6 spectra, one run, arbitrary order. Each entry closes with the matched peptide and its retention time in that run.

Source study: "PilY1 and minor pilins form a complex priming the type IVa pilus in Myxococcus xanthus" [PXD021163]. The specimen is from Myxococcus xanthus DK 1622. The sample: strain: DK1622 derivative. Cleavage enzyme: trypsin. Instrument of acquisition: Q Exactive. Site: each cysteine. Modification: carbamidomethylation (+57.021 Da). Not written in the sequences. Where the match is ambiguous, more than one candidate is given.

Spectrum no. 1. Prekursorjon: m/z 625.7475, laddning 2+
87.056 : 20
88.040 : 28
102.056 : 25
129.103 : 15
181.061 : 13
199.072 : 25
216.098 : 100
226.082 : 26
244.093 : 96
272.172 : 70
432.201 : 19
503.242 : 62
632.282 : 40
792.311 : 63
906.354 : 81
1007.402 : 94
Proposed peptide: NETNCEACPR [firm]
Ions assigned:
87.056 : 20 "a1"
88.040 : 28 "unassigned"
102.056 : 25 "imm E"
129.103 : 15 "unassigned"
181.061 : 13 "unassigned"
199.072 : 25 "unassigned"
216.098 : 100 "a2"
226.082 : 26 "b2-H2O"
244.093 : 96 "b2"
272.172 : 70 "y2"
432.201 : 19 "y3"
503.242 : 62 "y4"
632.282 : 40 "y5"
792.311 : 63 "y6"
906.354 : 81 "y7"
1007.402 : 94 "y8"
RT (min): 6.6

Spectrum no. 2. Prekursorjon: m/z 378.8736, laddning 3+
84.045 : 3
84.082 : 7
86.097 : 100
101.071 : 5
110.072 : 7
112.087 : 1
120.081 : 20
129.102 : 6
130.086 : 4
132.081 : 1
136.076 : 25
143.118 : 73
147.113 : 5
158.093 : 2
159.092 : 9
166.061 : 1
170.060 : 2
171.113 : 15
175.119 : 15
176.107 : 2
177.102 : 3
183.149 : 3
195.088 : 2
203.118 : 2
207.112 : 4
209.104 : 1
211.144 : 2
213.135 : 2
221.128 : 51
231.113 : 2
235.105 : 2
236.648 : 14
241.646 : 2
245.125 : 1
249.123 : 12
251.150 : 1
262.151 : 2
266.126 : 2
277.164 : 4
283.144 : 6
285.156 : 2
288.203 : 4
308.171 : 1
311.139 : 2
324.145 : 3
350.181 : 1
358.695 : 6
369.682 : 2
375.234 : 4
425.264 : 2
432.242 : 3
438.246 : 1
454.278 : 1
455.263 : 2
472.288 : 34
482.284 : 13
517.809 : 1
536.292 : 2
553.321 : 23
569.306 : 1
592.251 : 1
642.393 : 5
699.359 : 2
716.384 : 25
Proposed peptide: GITFYAGHLR [firm]
Ions assigned:
84.045 : 3 "unassigned"
84.082 : 7 "unassigned"
86.097 : 100 "imm L/I"
101.071 : 5 "unassigned"
110.072 : 7 "imm H"
112.087 : 1 "imm R-NH3"
120.081 : 20 "imm F"
129.102 : 6 "unassigned"
130.086 : 4 "unassigned"
132.081 : 1 "unassigned"
136.076 : 25 "imm Y"
143.118 : 73 "a2"
147.113 : 5 "unassigned"
158.093 : 2 "y1-NH3"
159.092 : 9 "unassigned"
166.061 : 1 "unassigned"
170.060 : 2 "unassigned"
171.113 : 15 "b2"
175.119 : 15 "y1"
176.107 : 2 "unassigned"
177.102 : 3 "unassigned"
183.149 : 3 "unassigned"
195.088 : 2 "int GH"
203.118 : 2 "unassigned"
207.112 : 4 "unassigned"
209.104 : 1 "unassigned"
211.144 : 2 "unassigned"
213.135 : 2 "y3^2+"
221.128 : 51 "int TF-CO"
231.113 : 2 "int TF-H2O"
235.105 : 2 "unassigned"
236.648 : 14 "unassigned"
241.646 : 2 "y4^2+"
245.125 : 1 "unassigned"
249.123 : 12 "int TF"
251.150 : 1 "int HL"
262.151 : 2 "unassigned"
266.126 : 2 "int AGH"
277.164 : 4 "y5^2+"
283.144 : 6 "int FY-CO"
285.156 : 2 "unassigned"
288.203 : 4 "y2"
308.171 : 1 "int GHL"
311.139 : 2 "int FY"
324.145 : 3 "unassigned"
350.181 : 1 "y6-NH3^2+"
358.695 : 6 "y6^2+"
369.682 : 2 "unassigned"
375.234 : 4 "unassigned"
425.264 : 2 "y3"
432.242 : 3 "unassigned"
438.246 : 1 "unassigned"
454.278 : 1 "unassigned"
455.263 : 2 "unassigned"
472.288 : 34 "unassigned"
482.284 : 13 "y4"
517.809 : 1 "unassigned"
536.292 : 2 "y5-NH3"
553.321 : 23 "y5"
569.306 : 1 "unassigned"
592.251 : 1 "unassigned"
642.393 : 5 "unassigned"
699.359 : 2 "y6-NH3"
716.384 : 25 "y6"
RT (min): 44.6

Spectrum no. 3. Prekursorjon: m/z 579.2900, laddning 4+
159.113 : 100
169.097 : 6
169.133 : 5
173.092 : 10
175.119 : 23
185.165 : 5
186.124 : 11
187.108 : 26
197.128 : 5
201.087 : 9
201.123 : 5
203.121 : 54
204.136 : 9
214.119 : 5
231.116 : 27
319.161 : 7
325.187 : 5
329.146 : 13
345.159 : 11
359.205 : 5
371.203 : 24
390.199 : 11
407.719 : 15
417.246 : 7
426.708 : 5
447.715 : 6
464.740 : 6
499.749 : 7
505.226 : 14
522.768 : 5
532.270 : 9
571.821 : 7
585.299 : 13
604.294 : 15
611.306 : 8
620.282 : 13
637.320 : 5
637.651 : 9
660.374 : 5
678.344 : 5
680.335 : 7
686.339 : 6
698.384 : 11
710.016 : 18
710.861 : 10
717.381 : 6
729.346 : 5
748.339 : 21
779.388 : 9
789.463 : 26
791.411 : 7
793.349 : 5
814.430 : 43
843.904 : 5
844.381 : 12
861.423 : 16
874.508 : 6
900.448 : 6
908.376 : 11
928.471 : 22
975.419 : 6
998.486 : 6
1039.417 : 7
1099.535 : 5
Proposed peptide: SVAEQIEHHAITHLQCTPSR [firm]
Ions assigned:
159.113 : 100 "a2"
169.097 : 6 "b2-H2O"
169.133 : 5 "unassigned"
173.092 : 10 "unassigned"
175.119 : 23 "y1"
185.165 : 5 "unassigned"
186.124 : 11 "unassigned"
187.108 : 26 "b2"
197.128 : 5 "unassigned"
201.087 : 9 "unassigned"
201.123 : 5 "unassigned"
203.121 : 54 "unassigned"
204.136 : 9 "unassigned"
214.119 : 5 "unassigned"
231.116 : 27 "unassigned"
319.161 : 7 "unassigned"
325.187 : 5 "unassigned"
329.146 : 13 "int AEQ"
345.159 : 11 "unassigned"
359.205 : 5 "y3"
371.203 : 24 "unassigned"
390.199 : 11 "unassigned"
407.719 : 15 "unassigned"
417.246 : 7 "unassigned"
426.708 : 5 "unassigned"
447.715 : 6 "b8^2+"
464.740 : 6 "unassigned"
499.749 : 7 "y8^2+"
505.226 : 14 "unassigned"
522.768 : 5 "unassigned"
532.270 : 9 "unassigned"
571.821 : 7 "unassigned"
585.299 : 13 "unassigned"
604.294 : 15 "unassigned"
611.306 : 8 "b6-NH3"
620.282 : 13 "y5"
637.320 : 5 "unassigned"
637.651 : 9 "unassigned"
660.374 : 5 "unassigned"
678.344 : 5 "unassigned"
680.335 : 7 "unassigned"
686.339 : 6 "y17^3+"
698.384 : 11 "unassigned"
710.016 : 18 "y18^3+"
710.861 : 10 "y12^2+"
717.381 : 6 "unassigned"
729.346 : 5 "unassigned"
748.339 : 21 "y6"
779.388 : 9 "y13^2+"
789.463 : 26 "unassigned"
791.411 : 7 "unassigned"
793.349 : 5 "unassigned"
814.430 : 43 "unassigned"
843.904 : 5 "y14^2+"
844.381 : 12 "unassigned"
861.423 : 16 "y7"
874.508 : 6 "unassigned"
900.448 : 6 "y15^2+"
908.376 : 11 "unassigned"
928.471 : 22 "unassigned"
975.419 : 6 "unassigned"
998.486 : 6 "y8"
1039.417 : 7 "unassigned"
1099.535 : 5 "y9"
RT (min): 43.7

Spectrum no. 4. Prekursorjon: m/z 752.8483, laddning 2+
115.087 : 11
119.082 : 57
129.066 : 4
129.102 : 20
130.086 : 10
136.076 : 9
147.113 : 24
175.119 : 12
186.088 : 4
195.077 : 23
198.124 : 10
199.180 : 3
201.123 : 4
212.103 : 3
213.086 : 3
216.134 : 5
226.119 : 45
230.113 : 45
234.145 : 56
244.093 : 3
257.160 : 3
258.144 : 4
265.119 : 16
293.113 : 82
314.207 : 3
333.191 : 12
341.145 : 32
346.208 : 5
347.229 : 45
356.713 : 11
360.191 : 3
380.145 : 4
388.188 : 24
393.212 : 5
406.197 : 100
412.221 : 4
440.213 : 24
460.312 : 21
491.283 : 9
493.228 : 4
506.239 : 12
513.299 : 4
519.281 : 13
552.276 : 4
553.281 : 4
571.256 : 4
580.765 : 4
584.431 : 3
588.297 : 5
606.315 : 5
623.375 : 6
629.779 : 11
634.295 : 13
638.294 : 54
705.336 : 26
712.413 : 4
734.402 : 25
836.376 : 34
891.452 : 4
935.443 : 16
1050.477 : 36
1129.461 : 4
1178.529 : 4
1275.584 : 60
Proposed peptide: TQPQDVMAQCAQK [firm]
Ions assigned:
115.087 : 11 "unassigned"
119.082 : 57 "unassigned"
129.066 : 4 "unassigned"
129.102 : 20 "y1-H2O"
130.086 : 10 "y1-NH3"
136.076 : 9 "unassigned"
147.113 : 24 "y1"
175.119 : 12 "unassigned"
186.088 : 4 "unassigned"
195.077 : 23 "unassigned"
198.124 : 10 "unassigned"
199.180 : 3 "unassigned"
201.123 : 4 "unassigned"
212.103 : 3 "b2-H2O"
213.086 : 3 "b2-NH3"
216.134 : 5 "unassigned"
226.119 : 45 "unassigned"
230.113 : 45 "b2"
234.145 : 56 "unassigned"
244.093 : 3 "unassigned"
257.160 : 3 "y2-H2O"
258.144 : 4 "y2-NH3"
265.119 : 16 "unassigned"
293.113 : 82 "unassigned"
314.207 : 3 "unassigned"
333.191 : 12 "unassigned"
341.145 : 32 "int PQD"
346.208 : 5 "y3"
347.229 : 45 "unassigned"
356.713 : 11 "unassigned"
360.191 : 3 "unassigned"
380.145 : 4 "unassigned"
388.188 : 24 "unassigned"
393.212 : 5 "unassigned"
406.197 : 100 "unassigned"
412.221 : 4 "unassigned"
440.213 : 24 "int PQDV"
460.312 : 21 "unassigned"
491.283 : 9 "unassigned"
493.228 : 4 "unassigned"
506.239 : 12 "y4"
513.299 : 4 "unassigned"
519.281 : 13 "unassigned"
552.276 : 4 "unassigned"
553.281 : 4 "unassigned"
571.256 : 4 "int PQDVM"
580.765 : 4 "y10-H2O^2+"
584.431 : 3 "unassigned"
588.297 : 5 "unassigned"
606.315 : 5 "unassigned"
623.375 : 6 "unassigned"
629.779 : 11 "y11-NH3^2+"
634.295 : 13 "y5"
638.294 : 54 "y11^2+"
705.336 : 26 "y6"
712.413 : 4 "unassigned"
734.402 : 25 "unassigned"
836.376 : 34 "y7"
891.452 : 4 "unassigned"
935.443 : 16 "y8"
1050.477 : 36 "y9"
1129.461 : 4 "unassigned"
1178.529 : 4 "y10"
1275.584 : 60 "y11"
RT (min): 25.0

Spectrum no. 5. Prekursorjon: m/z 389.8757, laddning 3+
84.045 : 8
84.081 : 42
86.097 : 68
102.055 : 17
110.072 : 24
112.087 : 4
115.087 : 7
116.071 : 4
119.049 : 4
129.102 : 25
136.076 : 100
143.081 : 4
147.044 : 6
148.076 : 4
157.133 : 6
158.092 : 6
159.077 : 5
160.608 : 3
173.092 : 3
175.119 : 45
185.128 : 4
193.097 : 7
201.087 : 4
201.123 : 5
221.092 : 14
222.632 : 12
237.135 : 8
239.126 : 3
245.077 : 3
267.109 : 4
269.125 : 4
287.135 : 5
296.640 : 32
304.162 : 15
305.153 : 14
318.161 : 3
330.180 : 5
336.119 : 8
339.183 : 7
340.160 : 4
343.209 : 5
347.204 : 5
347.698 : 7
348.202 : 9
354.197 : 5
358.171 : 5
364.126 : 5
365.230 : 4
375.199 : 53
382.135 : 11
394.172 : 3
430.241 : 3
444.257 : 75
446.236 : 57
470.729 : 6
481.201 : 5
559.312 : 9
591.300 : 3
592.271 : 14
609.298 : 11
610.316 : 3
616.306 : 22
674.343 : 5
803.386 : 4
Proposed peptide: KVHEDLAAER [firm]
Ions assigned:
84.045 : 8 "imm E-H2O"
84.081 : 42 "imm K-NH3"
86.097 : 68 "imm L/I"
102.055 : 17 "imm E"
110.072 : 24 "imm H"
112.087 : 4 "imm R-NH3"
115.087 : 7 "int AA-CO"
116.071 : 4 "unassigned"
119.049 : 4 "unassigned"
129.102 : 25 "unassigned"
136.076 : 100 "unassigned"
143.081 : 4 "int AA"
147.044 : 6 "unassigned"
148.076 : 4 "unassigned"
157.133 : 6 "int LA-CO"
158.092 : 6 "y1-NH3"
159.077 : 5 "unassigned"
160.608 : 3 "unassigned"
173.092 : 3 "int AE-CO"
175.119 : 45 "y1"
185.128 : 4 "int LA"
193.097 : 7 "unassigned"
201.087 : 4 "int AE"
201.123 : 5 "unassigned"
221.092 : 14 "unassigned"
222.632 : 12 "unassigned"
237.135 : 8 "int VH"
239.126 : 3 "b4-NH3^2+"
245.077 : 3 "int ED"
267.109 : 4 "int HE"
269.125 : 4 "unassigned"
287.135 : 5 "y2-NH3"
296.640 : 32 "b5-NH3^2+"
304.162 : 15 "y2"
305.153 : 14 "b5^2+"
318.161 : 3 "unassigned"
330.180 : 5 "unassigned"
336.119 : 8 "unassigned"
339.183 : 7 "unassigned"
340.160 : 4 "unassigned"
343.209 : 5 "unassigned"
347.204 : 5 "unassigned"
347.698 : 7 "unassigned"
348.202 : 9 "b3-NH3"
354.197 : 5 "unassigned"
358.171 : 5 "y3-NH3"
364.126 : 5 "int HED-H2O"
365.230 : 4 "b3"
375.199 : 53 "y3"
382.135 : 11 "int HED"
394.172 : 3 "unassigned"
430.241 : 3 "unassigned"
444.257 : 75 "unassigned"
446.236 : 57 "y4"
470.729 : 6 "y8^2+"
481.201 : 5 "int VHED"
559.312 : 9 "unassigned"
591.300 : 3 "unassigned"
592.271 : 14 "b5-NH3"
609.298 : 11 "b5"
610.316 : 3 "unassigned"
616.306 : 22 "unassigned"
674.343 : 5 "y6"
803.386 : 4 "y7"
RT (min): 8.3

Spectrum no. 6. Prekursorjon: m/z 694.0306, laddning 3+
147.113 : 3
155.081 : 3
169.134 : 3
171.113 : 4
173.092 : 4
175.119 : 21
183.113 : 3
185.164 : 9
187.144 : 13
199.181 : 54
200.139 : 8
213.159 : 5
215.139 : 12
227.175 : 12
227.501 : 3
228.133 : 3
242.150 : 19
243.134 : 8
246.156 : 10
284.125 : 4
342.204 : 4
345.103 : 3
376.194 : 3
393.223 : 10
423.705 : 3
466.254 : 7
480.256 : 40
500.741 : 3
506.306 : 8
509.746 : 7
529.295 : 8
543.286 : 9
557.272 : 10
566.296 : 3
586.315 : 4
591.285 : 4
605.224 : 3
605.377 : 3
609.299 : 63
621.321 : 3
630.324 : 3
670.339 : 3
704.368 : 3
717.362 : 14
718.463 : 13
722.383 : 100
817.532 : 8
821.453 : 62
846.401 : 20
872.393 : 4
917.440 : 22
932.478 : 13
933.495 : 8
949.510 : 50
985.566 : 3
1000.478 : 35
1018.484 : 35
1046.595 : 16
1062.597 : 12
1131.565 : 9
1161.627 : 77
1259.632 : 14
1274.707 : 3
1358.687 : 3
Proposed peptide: KLSAEGMEATLQVLESFAR [firm]
Ions assigned:
147.113 : 3 "unassigned"
155.081 : 3 "int AT-H2O"
169.134 : 3 "unassigned"
171.113 : 4 "unassigned"
173.092 : 4 "int AT"
175.119 : 21 "y1"
183.113 : 3 "unassigned"
185.164 : 9 "int VL-CO"
187.144 : 13 "int TL-CO"
199.181 : 54 "unassigned"
200.139 : 8 "int QV-CO"
213.159 : 5 "int VL"
215.139 : 12 "int TL"
227.175 : 12 "unassigned"
227.501 : 3 "unassigned"
228.133 : 3 "int QV"
242.150 : 19 "int LQ"
243.134 : 8 "int LE"
246.156 : 10 "y2"
284.125 : 4 "unassigned"
342.204 : 4 "int VLE"
345.103 : 3 "unassigned"
376.194 : 3 "y3-NH3"
393.223 : 10 "y3"
423.705 : 3 "b8^2+"
466.254 : 7 "y8-H2O^2+"
480.256 : 40 "y4"
500.741 : 3 "b10-H2O^2+"
506.306 : 8 "unassigned"
509.746 : 7 "b10^2+"
529.295 : 8 "b5"
543.286 : 9 "unassigned"
557.272 : 10 "unassigned"
566.296 : 3 "b11^2+"
586.315 : 4 "b6"
591.285 : 4 "y5-H2O"
605.224 : 3 "unassigned"
605.377 : 3 "unassigned"
609.299 : 63 "y5"
621.321 : 3 "b12-H2O^2+"
630.324 : 3 "b12^2+"
670.339 : 3 "unassigned"
704.368 : 3 "y6-H2O"
717.362 : 14 "b7"
718.463 : 13 "unassigned"
722.383 : 100 "y6"
817.532 : 8 "unassigned"
821.453 : 62 "y7"
846.401 : 20 "b8"
872.393 : 4 "unassigned"
917.440 : 22 "b9"
932.478 : 13 "y8-NH3"
933.495 : 8 "unassigned"
949.510 : 50 "y8"
985.566 : 3 "unassigned"
1000.478 : 35 "b10-H2O"
1018.484 : 35 "b10"
1046.595 : 16 "unassigned"
1062.597 : 12 "y9"
1131.565 : 9 "b11"
1161.627 : 77 "unassigned"
1259.632 : 14 "b12"
1274.707 : 3 "unassigned"
1358.687 : 3 "b13"
RT (min): 111.2